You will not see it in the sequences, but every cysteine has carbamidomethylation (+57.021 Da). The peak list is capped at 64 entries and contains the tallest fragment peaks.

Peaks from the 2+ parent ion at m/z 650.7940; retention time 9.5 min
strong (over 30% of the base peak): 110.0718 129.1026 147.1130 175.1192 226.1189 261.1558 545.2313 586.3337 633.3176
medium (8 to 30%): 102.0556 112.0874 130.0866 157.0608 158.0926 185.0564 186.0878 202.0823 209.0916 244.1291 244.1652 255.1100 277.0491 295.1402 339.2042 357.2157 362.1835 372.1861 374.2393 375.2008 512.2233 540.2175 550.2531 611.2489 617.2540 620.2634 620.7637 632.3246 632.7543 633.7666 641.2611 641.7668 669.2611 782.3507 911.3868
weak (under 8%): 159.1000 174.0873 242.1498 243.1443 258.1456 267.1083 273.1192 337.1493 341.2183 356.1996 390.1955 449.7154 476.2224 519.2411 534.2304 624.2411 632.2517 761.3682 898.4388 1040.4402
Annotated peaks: 147.1130 (y1 +K) | 261.1558 (y2 +N) | 390.1955 (y3 +E) | 519.2411 (y4 +E) | 632.3246 (y5 +I) | 761.3682 (y6 +E) | 449.7154 (y7++ +H) | 550.2531 (y9++ +SN) | 202.0823 (b2 +SN) | 540.2175 (b5 +SNH) | 669.2611 (b6 +E) | 782.3507 (b7 +I) | 911.3868 (b8 +E) | 1040.4402 (b9 +E) | 129.1026 (y1-H2O) | 130.0866 (y1-NH3) | 243.1443 (y2-H2O) | 244.1291 (y2-NH3) | 372.1861 (y3-H2O) | 185.0564 (b2-NH3) | 174.0873 (a2) | 512.2233 (a5) | 641.2611 (a6) | 102.0556 (imm. E) | 110.0718 (imm. H)
Assignment: SNSNHEIEENK
Confidence: confident
Lower-ranked matches: nothing close
Chemical formula: C51H81N17O23 | Share of listed intensity explained: 45% | Bonds covered: 8 of 10 | From protein: Allophagy receptor allo-1 (allo-1, Q9U389) | Taxon: Caenorhabditis elegans | Observed mass: 1299.573 Da | Order not fixed by the main ion series: S1-N2, S3-N4

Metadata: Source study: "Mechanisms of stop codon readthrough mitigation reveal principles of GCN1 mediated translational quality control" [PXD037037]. The study's record names Caenorhabditis elegans and Homo sapiens. Protein digestion was performed with trypsin. Instrument and fragmentation method: Q Exactive HF, HCD.